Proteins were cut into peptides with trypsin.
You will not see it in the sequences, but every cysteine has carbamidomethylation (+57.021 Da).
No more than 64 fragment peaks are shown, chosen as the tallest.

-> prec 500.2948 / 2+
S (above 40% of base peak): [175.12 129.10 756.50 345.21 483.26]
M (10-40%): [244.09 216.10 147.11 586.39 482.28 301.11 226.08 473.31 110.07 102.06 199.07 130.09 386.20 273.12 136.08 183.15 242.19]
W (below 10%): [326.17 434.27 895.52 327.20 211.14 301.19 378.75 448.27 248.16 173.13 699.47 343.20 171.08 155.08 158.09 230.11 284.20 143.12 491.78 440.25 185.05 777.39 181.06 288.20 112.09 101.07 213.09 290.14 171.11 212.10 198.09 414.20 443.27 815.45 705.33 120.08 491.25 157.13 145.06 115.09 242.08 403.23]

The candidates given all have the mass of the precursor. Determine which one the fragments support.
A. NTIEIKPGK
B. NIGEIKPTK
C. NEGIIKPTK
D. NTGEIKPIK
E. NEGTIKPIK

Chosen: C (NEGIIKPTK).

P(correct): 0.99
Explained peaks: 102.06 [imm. E], 129.10 [y1-H2O], 130.09 [y1-NH3], 143.12 [internal GI-CO], 147.11 [y1], 171.11 [internal GI], 216.10 [a2], 226.08 [b2-H2O], 242.19 [internal IK], 244.09 [b2], 248.16 [y2], 273.12 [a3], 284.20 [internal GII], 301.11 [b3], 327.20 [y3-H2O], 345.21 [y3], 378.75 [y7++], 386.20 [a4], 414.20 [b4], 434.27 [y8-H2O++], 443.27 [y8++], 473.31 [y4], 491.78 [parent-NH3++], 586.39 [y5], 699.47 [y6], 756.50 [y7]